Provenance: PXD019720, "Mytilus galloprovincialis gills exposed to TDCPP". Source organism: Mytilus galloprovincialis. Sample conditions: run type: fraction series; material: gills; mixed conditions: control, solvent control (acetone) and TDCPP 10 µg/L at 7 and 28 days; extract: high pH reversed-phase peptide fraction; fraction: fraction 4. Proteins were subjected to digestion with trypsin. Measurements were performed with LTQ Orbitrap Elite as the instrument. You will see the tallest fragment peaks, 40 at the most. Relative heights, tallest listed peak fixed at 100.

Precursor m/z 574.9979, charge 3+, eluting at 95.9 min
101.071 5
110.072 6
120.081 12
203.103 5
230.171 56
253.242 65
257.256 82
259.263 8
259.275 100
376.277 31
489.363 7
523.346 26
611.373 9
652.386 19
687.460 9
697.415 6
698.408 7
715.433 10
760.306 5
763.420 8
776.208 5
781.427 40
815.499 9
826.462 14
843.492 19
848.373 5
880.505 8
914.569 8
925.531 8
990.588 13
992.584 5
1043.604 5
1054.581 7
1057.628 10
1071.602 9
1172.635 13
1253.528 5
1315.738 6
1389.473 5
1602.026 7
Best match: [TMT6plex]-RLESQVEEFK[TMT6plex]
Chance of being right: 0.99
Close rivals: none in contention
Monoisotopic mass: 1721.9718 Da; Precursor mass error: +0.1 ppm; Backbone bonds with an ion: 6 of 9; Protein match: Ribosome-binding protein 1 (MGAL_10B058790, A0A8B6CZE9); Residues: 521-530; Measured neutral mass: 1721.972 Da; Stretches of unproven order: R1-S4
Identified fragments: immonium Q at 101.071; immonium F at 120.081; cleaved tag at 230.171; y(1) at 376.277; y(2) at 523.346; b(3)-NH3 at 611.373; y(3) at 652.386; b(4)-H2O at 697.415; b(4)-NH3 at 698.408; b(4) at 715.433; y(4)-H2O at 763.420; y(4) at 781.427; a(5) at 815.499; b(5)-NH3 at 826.462; b(5) at 843.492; y(5) at 880.505; b(6)-NH3 at 925.531; a(7) at 1043.604; b(7)-NH3 at 1054.581; b(7) at 1071.602